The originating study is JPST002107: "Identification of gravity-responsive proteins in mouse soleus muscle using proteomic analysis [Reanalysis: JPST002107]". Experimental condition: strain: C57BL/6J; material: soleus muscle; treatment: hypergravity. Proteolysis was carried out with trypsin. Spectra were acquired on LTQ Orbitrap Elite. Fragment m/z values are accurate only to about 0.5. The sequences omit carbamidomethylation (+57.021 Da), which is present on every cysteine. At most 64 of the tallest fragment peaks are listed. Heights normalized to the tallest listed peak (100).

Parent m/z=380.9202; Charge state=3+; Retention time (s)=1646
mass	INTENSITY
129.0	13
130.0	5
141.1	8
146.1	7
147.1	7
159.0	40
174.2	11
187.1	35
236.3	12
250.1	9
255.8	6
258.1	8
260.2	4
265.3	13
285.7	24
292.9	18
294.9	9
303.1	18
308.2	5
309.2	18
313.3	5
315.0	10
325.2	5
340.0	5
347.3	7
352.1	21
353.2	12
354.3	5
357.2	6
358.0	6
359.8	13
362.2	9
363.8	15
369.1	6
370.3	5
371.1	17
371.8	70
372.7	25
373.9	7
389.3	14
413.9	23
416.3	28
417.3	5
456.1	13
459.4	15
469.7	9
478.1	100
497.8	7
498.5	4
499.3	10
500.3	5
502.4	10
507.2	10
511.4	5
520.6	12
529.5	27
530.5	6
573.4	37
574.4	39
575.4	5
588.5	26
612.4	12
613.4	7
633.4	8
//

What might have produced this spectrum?
SVKSPLLIRK
Conf.: 99%
Competing matches: none in contention

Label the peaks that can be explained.
  159.0 a2
  187.1 b2
  250.1 b5^2
  303.1 y2
  370.3 y6^2
  413.9 y7^2
  416.3 y3
  417.3 y3 M+1
  478.1 y8^2
  497.8 b9^2
  499.3 b5
  500.3 b5 M+1
  511.4 y4-H2O
  529.5 y4
  530.5 y4 M+1
  612.4 b6

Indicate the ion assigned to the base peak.
At m/z 478.1 the ion is y8^2, which denotes the last 8 residues (KSPLLIRK), charge 2+.

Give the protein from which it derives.
Titin (Ttn, A2ASS6), residues 319 to 328.

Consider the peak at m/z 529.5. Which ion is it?
For m/z 529.5, the assignment is y4: the last 4 residues (LIRK), charge 1+.